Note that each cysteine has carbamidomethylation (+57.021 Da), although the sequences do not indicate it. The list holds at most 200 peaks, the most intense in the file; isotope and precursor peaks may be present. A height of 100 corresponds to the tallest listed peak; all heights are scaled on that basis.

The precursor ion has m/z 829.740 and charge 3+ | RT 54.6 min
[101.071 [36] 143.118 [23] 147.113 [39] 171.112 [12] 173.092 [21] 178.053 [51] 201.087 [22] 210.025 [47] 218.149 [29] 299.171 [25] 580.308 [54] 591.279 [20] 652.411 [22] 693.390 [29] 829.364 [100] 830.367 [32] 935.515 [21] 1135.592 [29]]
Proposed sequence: VAQEYSTCIQTAAEELISQFAK [high]
Mods: only the fixed ones
Monoisotopic mass: 2486.1999 Da
Cleavages seen: 9 of 21
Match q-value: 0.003
Observed mass: 2486.198 Da
Order taken from the database: V1-A2, E4-Y5, S6-A12, A13-E14, E15-L16, S18-F20
Fragment assignments:
m/z 580.308: y5
m/z 147.113: y1
m/z 101.071: imm Q
m/z 1135.592: y10
m/z 693.390: y6
m/z 218.149: y2
m/z 299.171: b3
m/z 143.118: a2
m/z 201.087: internal-AE
m/z 935.515: y8
m/z 173.092: internal-TA
m/z 591.279: b5
m/z 171.112: b2

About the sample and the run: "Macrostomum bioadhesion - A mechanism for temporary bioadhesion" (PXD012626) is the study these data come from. Sample origin: Macrostomum lignano. Conditions of this sample: strain: DV1; material: adhesive footprints. Cleavage enzyme: trypsin. Fragment spectra were generated by HCD and measured on Q Exactive.